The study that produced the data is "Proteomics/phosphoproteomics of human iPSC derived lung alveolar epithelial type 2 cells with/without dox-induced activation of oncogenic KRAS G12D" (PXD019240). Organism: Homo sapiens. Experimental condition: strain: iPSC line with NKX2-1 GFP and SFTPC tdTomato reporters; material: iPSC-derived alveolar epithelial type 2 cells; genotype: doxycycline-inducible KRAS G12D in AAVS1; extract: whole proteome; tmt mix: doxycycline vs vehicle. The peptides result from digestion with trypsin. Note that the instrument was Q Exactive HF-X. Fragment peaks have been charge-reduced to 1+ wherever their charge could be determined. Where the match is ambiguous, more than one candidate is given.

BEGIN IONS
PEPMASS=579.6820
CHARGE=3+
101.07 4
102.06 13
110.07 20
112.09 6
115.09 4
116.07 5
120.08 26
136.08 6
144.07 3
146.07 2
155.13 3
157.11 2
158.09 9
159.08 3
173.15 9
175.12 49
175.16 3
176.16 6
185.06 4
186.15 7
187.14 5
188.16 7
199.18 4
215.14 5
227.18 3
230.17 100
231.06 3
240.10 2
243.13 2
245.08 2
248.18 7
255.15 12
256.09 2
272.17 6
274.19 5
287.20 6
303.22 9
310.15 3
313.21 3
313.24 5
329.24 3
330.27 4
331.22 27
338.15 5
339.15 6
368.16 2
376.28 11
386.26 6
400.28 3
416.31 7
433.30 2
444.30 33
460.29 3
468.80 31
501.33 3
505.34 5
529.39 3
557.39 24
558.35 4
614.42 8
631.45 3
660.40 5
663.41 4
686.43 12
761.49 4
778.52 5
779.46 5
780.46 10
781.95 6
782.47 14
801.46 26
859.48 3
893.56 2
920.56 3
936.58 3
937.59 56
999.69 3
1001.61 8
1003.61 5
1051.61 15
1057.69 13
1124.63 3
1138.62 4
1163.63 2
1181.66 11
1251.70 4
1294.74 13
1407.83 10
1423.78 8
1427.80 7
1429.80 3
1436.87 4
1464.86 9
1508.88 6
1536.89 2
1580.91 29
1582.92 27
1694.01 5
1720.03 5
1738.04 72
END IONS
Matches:
#1 [TMT6plex]-TLLEDGTFK[TMT6plex]VR, probability 99%
Modified residues: a TMT 6/10/11-plex tag on the N-terminus and a TMT 6/10/11-plex tag on K9
Bond coverage: 9 of 10
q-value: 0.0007
Order not shown by the fragments: G6-T7
Peak labels: immonium E 102.06 | immonium R-17 112.09 | immonium F 120.08 | y1-18 157.11 | y1-17 158.09 | y1 175.12 | whole tag 230.17 | y2 274.19 | a1 303.22 | b1 331.22 | a2 416.31 | b2 444.30 | y6^2 468.80 | a3 529.39 | b3 557.39 | y3-17 614.42 | y3 631.45 | internal-GTFK[TMT6plex] 663.41 | b4 686.43 | y4-17 761.49 | y4 778.52 | b5 801.46 | y6 936.58 | y7 1051.61 | y8-17 1163.63